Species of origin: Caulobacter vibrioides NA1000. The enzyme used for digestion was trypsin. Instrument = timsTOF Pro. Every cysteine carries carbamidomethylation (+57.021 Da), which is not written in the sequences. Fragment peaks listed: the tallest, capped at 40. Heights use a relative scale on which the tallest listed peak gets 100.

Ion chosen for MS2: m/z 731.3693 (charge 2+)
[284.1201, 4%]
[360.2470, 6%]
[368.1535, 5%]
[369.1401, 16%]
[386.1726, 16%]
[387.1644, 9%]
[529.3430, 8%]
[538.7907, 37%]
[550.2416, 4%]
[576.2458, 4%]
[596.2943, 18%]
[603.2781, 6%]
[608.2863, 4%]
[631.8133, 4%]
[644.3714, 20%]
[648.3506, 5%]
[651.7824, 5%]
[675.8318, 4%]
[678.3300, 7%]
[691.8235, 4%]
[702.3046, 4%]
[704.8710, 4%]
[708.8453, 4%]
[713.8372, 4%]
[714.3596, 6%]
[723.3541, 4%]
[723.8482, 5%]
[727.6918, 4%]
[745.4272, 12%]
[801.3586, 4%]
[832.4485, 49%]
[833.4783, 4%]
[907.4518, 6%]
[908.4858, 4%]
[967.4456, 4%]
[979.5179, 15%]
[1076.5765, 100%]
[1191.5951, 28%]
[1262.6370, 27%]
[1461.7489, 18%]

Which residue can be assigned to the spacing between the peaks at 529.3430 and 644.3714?
Delta = 115.0284; match: aspartate (D) (residue mass 115.0269).

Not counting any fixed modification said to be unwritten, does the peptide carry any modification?
Modifications to report: none.

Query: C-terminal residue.
R (arginine).

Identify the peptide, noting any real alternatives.
AQADPFSTDAVALR (very high)

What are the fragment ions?
* 529.3430 = y5
* 644.3714 = y6
* 745.4272 = y7
* 832.4485 = y8
* 979.5179 = y9
* 1076.5765 = y10
* 538.7907 = y10^2
* 1191.5951 = y11
* 596.2943 = y11^2
* 1262.6370 = y12
* 631.8133 = y12^2
* 386.1726 = b4
* 368.1535 = b4-H2O
* 369.1401 = b4-NH3

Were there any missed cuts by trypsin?
No missed sites.